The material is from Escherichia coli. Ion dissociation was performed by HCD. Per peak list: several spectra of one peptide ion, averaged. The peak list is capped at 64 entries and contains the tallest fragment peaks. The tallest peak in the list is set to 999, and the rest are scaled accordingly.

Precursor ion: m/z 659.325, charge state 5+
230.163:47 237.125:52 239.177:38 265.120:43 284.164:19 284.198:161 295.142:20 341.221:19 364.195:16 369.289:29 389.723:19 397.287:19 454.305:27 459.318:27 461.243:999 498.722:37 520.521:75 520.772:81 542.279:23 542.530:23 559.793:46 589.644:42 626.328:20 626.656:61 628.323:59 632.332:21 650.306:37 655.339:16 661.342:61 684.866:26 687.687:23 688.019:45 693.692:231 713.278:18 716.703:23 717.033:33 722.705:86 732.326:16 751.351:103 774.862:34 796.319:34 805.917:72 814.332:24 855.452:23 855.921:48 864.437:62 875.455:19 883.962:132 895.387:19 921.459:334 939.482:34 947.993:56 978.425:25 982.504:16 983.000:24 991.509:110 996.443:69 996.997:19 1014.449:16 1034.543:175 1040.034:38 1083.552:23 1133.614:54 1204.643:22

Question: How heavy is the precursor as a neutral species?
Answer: It comes to 3291.589 Da, via (m/z − 1.00728) × 5.

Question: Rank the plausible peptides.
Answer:
* YTFDGETVTLSPSQGVNQLHGGPEGFDKRR (prob. 99%)

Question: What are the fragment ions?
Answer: 230.163: y(3)(2+) | 237.125: a(2) | 265.120: b(2) | 389.723: y(6)(2+) | 459.318: y(3) | 559.793: y(10)(2+) | 589.644: y(16)(3+) | 628.323: y(11)(2+) | 632.332: y(17)(3+) | 661.342: y(18)(3+) | 684.866: y(12)(2+) | 693.692: y(19)(3+) | 713.278: b(6) | 722.705: y(20)(3+) | 796.319: b(7)-H2O | 805.917: y(14)(2+) | 814.332: b(7) | 855.452: y(15)(2+) | 875.455: y(16)-NH3(2+) | 883.962: y(16)(2+) | 895.387: b(8)-H2O | 939.482: y(17)-NH3(2+) | 947.993: y(17)(2+) | 982.504: y(18)-H2O(2+) | 983.000: y(18)-NH3(2+) | 991.509: y(18)(2+) | 996.443: b(9)-H2O | 1014.449: b(9) | 1040.034: y(19)(2+) | 1083.552: y(20)(2+)